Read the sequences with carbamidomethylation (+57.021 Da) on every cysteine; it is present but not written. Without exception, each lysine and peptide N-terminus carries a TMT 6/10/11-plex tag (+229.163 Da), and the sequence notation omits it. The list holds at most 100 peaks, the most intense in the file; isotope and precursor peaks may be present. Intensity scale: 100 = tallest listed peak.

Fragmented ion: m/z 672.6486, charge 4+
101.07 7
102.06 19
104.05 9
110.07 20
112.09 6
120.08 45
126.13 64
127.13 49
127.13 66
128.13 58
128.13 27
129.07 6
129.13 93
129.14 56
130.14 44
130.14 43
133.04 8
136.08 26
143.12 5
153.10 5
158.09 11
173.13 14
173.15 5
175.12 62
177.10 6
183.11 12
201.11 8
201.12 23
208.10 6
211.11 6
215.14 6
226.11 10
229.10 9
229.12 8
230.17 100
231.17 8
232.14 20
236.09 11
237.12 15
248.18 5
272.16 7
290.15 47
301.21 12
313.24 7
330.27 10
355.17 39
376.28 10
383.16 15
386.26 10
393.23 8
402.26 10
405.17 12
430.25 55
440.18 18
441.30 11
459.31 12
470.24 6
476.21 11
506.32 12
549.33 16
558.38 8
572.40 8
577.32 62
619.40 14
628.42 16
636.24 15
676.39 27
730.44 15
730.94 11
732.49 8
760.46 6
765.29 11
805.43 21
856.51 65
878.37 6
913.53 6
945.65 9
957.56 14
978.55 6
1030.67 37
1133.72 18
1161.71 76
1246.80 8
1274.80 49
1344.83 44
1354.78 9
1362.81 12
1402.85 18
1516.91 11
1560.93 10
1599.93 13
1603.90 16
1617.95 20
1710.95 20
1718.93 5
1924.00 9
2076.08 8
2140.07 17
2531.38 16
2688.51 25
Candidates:
- TVKSVGMIAGGTGITPMLQVIR (confidence 99%)
Chemical formula: C113[13C]8H213N29[15N]2O32S2 | Mass error: +0.4 ppm | Share of listed intensity explained: 52% | Backbone bonds with an ion: 11 of 21 | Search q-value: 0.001 | Protein: NADH-cytochrome b5 reductase 3 (CYB5R3, P00387) | Residues: 171-192 | Protein's organism: Homo sapiens | Observed mass: 2686.565 Da | Order taken from the database: T1-G6, A9-G10, P16-M17, L18-I21
Matched peaks: 175.12 y1 | 628.42 y5 | 856.51 y7 | 957.56 y8 | 1030.67 b6 | 1161.71 b7 | 1274.80 b8 | 1402.85 b10 | 730.44 b11²⁺ | 1560.93 b12 | 1617.95 b13 | 158.09 y1-NH3 | 1599.93 b13-H2O | 1133.72 a7 | 1246.80 a8 | 272.16 int. TGI | 470.24 int. PMLQ | 101.07 Imm-Q | 104.05 Imm-M | 112.09 Imm-R-NH3 | 230.17 intact tag | 126.13 reporter ion | 127.13 reporter ion | 127.13 reporter ion | 128.13 reporter ion | 128.13 reporter ion | 129.13 reporter ion | 129.14 reporter ion | 130.14 reporter ion | 130.14 reporter ion | 231.17 intact tag iso1 | 730.94 b11²⁺ iso1

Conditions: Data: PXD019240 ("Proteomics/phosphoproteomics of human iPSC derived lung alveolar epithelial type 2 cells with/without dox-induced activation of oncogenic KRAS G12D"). Sampled organism(s): Homo sapiens. Digestion was done with trypsin. Instrument | Q Exactive HF-X. These are deconvoluted peaks, so an ion of higher charge, the precursor included, can appear at its 1+ m/z.